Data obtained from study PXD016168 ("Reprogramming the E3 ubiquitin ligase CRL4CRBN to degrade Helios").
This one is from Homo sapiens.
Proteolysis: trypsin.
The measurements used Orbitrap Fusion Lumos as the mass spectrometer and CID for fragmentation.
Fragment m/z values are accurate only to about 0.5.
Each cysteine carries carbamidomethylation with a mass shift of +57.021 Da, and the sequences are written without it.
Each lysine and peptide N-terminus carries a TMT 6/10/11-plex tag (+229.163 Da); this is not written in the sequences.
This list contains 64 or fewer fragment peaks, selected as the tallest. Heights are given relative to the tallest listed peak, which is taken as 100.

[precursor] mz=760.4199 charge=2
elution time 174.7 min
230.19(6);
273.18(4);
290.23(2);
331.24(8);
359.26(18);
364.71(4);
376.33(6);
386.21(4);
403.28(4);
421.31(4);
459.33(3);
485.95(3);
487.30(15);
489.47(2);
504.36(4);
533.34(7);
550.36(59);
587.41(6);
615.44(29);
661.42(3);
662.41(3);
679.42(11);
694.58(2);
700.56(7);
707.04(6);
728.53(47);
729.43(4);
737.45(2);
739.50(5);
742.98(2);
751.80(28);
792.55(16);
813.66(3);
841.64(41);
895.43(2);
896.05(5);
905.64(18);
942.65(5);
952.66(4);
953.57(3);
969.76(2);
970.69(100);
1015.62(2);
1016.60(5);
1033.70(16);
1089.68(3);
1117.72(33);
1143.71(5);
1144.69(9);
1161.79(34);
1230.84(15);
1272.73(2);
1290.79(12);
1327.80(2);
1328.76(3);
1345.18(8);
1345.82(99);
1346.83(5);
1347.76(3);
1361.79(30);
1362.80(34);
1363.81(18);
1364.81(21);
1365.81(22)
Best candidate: EQQLLEFLDR
ID confidence: near certain, 99%
Molecular formula: C65[13C]4H111N16[15N]O21
Monoisotopic mass: 1518.8245 Da
Precursor mass error: +0.5 ppm
Share of listed intensity explained: 76%
From protein: Tetratricopeptide repeat protein 5 (TTC5, Q8N0Z6)
Residues: 264-273
Order not fixed by the main ion series: none
Fragment annotation:
- y2, 290.23
- y3, 403.28
- y4, 550.36
- y5, 679.42
- y6, 792.55
- y7, 905.64
- y8, 1033.70
- y9, 1161.79
- b1, 359.26
- b2, 487.30
- b3, 615.44
- b4, 728.53
- b5, 841.64
- b6, 970.69
- b7, 1117.72
- b8, 1230.84
- b9, 1345.82
- y2-NH3, 273.18
- y3-NH3, 386.21
- y4-NH3, 533.34
- y5-H2O, 661.42
- y8-H2O, 1015.62
- y8-NH3, 1016.60
- y9-H2O, 1143.71
- y9-NH3, 1144.69
- b6-H2O, 952.66
- b9-H2O, 1327.80
- b9-NH3, 1328.76
- a2, 459.33
- a3, 587.41
- a4, 700.56
- a5, 813.66
- a6, 942.65
- a7, 1089.68
- a1 or y5-H2O++, 331.24
- precursor-H2O++, 751.80
- b4 isotope, 729.43
- b9 isotope, 1346.83